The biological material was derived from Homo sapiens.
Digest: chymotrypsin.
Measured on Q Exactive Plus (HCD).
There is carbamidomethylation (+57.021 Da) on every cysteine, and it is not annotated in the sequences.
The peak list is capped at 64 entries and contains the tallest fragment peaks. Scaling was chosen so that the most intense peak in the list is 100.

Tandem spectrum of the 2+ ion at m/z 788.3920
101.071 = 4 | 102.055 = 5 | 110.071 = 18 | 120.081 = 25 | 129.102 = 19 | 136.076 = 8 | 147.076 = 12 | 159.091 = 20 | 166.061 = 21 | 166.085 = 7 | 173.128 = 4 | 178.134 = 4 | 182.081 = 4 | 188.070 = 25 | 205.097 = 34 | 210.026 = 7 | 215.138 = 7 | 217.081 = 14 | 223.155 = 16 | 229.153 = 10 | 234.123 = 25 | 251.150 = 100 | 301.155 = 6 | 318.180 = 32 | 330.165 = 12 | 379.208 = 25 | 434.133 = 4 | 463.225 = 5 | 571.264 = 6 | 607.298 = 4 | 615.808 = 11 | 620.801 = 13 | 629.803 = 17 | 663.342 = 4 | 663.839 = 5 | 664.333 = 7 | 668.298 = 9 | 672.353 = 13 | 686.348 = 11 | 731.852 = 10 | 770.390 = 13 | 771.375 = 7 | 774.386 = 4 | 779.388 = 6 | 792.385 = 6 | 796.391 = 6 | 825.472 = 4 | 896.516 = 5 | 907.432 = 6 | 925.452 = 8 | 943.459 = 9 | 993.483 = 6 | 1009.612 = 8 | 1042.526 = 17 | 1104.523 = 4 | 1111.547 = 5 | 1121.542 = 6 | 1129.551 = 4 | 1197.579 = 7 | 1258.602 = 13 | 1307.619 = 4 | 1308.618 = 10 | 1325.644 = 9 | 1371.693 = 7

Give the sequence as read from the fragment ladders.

The precursor m/z of 788.3920 at charge 2+ translates to a neutral mass of 1574.769 Da.

y-ion series, C-terminus onward, starting at 19.018 (water plus a proton):
y1 205.097: +186.079 = W
y2 318.180: +113.083 = L/I
y? 1197.579: +879.399 = an unread stretch
y? 1325.644: +128.065 = Q
What remains between the final y ion and the whole peptide (MH+)? 250.13 = a gap that fits H + L/I (order open)

b-ion ladder, read starting at the N-terminus, from a single proton (1.007):
b2 251.150: +250.143 = a gap that fits H + L/I (order open)
b3 379.208: +128.058 = Q
b? 668.298: +289.090 = a gap that fits C(+57.02) + E (order open)
b? 796.391: +128.093 = K
b? 943.459: +147.068 = F
b? 1042.526: +99.067 = V
b? 1129.551: +87.025 = S
b? 1258.602: +129.051 = E
b? 1371.693: +113.091 = L/I
From the final b ion to the whole peptide (MH+ minus water): 186.07 = W

What the steps support is [250.143]Q[289.090]KFVSELW; they leave the rest open. L is written for L/I.

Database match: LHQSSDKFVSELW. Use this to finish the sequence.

Gap 250.143 -> LH (250.143)
Gap 289.090 -> SSD (289.091)
Calculated mass 1574.773 Da; observed 1574.769 Da.

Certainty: 99%
Matched peaks:
101.07 → immonium Q
102.06 → immonium E
110.07 → immonium H
120.08 → immonium F
159.09 → immonium W
205.10 → y1
217.08 → internal SE
223.16 → a2
251.15 → b2
318.18 → y2
330.17 → internal SEL
379.21 → b3
463.23 → b8-H2O^2
620.80 → b11-H2O^2
629.80 → b11^2
668.30 → b6
686.35 → b12^2
731.85 → y12^2
779.39 → precursor-H2O^2
796.39 → b7
925.45 → b8-H2O
943.46 → b8
1042.53 → b9
1111.55 → b10-H2O
1129.55 → b10
1197.58 → y10
1258.60 → b11
1307.62 → y11-H2O
1308.62 → y11-NH3
1325.64 → y11
1371.69 → b12